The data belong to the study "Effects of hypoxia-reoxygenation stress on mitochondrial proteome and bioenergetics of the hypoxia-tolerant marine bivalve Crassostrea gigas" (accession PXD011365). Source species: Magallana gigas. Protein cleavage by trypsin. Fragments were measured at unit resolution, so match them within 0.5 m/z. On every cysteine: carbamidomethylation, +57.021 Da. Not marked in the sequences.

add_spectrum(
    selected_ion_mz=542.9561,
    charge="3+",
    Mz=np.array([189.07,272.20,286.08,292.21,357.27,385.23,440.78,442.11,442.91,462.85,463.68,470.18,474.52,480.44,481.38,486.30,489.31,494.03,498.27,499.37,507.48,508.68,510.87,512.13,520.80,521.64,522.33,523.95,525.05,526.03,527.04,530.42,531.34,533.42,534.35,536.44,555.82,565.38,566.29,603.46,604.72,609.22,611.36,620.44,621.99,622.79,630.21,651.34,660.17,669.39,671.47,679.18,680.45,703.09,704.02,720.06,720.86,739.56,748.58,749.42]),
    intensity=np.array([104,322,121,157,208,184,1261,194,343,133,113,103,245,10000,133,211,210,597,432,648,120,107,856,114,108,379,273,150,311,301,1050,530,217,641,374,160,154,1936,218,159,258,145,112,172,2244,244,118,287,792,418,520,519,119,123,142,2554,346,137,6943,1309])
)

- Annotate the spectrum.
  y8(2+) at 442.91, y9(2+) +S at 486.30, y11(2+) +SA at 565.38, y12(2+) +I at 621.99, y13(2+) +V at 671.47, y14(2+) +P at 720.06, y14(3+) at 480.44, y15(2+) +G at 748.58, b5 at 498.27

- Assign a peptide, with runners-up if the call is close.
  MGPVISASPDNKPSVK
Assignment confidence: high